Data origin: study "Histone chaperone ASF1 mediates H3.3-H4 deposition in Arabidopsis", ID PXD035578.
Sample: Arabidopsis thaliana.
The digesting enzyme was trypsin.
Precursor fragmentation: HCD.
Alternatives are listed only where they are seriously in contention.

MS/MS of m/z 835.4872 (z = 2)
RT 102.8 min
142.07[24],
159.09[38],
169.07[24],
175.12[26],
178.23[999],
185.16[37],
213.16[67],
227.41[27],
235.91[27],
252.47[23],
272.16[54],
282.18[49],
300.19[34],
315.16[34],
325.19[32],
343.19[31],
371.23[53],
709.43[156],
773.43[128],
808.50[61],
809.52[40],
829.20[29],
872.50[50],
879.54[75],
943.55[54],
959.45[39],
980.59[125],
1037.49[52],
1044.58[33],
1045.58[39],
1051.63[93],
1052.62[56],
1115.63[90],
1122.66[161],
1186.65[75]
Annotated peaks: 175.12 is y1, 773.43 is y7, 872.50 is y8, 943.55 is y9, 1044.58 is y10, 1115.63 is y11, 1186.65 is y12, 213.16 is b2, 300.19 is b3, 371.23 is b4, 808.50 is y8-CH4SO, 980.59 is y10-CH4SO, 1051.63 is y11-CH4SO, 1122.66 is y12-CH4SO, 282.18 is b3-H2O, 709.43 is b8-H2O, 879.54 is b10-H2O, 185.16 is a2, 272.16 is SAI internal, 315.16 is AATA internal, 1045.58 is y10 M+1
Assignment: IVSAIAATAVPALVM[Oxidation]AR
Match confidence: 0.99
Formula: C74H132N20O21S; Explained intensity: 51%; Bonds covered: 10 of 16; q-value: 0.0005; Observed mass: 1668.960 Da; Stretches of unproven order: I1-V2, P11-A16